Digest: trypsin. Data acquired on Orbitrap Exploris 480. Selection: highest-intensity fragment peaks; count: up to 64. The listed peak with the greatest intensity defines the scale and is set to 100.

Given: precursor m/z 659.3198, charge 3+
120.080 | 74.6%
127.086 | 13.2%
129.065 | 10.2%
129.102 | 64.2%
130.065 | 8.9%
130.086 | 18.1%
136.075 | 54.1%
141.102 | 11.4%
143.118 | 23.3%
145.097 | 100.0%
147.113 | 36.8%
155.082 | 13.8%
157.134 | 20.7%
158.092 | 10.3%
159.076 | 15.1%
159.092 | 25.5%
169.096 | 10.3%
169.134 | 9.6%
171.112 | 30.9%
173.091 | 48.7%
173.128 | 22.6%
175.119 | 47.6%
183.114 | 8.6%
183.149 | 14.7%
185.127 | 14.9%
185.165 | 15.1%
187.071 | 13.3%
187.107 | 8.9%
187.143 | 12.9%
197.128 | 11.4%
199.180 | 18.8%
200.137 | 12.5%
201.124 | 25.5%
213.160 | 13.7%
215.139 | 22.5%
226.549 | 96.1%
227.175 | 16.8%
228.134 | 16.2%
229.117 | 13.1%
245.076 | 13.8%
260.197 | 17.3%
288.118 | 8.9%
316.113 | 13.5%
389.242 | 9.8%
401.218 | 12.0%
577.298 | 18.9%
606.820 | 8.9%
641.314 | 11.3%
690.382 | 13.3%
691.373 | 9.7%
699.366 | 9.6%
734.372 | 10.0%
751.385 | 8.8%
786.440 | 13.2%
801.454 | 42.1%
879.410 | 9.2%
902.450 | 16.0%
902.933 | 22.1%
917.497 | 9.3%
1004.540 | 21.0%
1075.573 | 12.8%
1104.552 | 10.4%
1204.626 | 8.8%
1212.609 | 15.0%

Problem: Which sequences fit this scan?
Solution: TADEAFEHASNILGMEIK
P(correct): 0.99

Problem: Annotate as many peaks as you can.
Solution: 147.113 = y1, 260.197 = y2, 389.242 = y3, 577.298 = y5, 690.382 = y6, 917.497 = y8, 1004.540 = y9, 1075.573 = y10, 606.820 = y11^2, 173.091 = b2, 288.118 = b3, 129.102 = y1-18, 130.086 = y1-17, 786.440 = y7-17, 155.082 = b2-18, 145.097 = a2, 316.113 = internal ADE, 120.080 = immonium F

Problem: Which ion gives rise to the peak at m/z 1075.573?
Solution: At m/z 1075.573: y10, corresponding to the last 10 residues (ASNILGMEIK), charge 1+.

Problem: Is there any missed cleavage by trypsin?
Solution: Zero.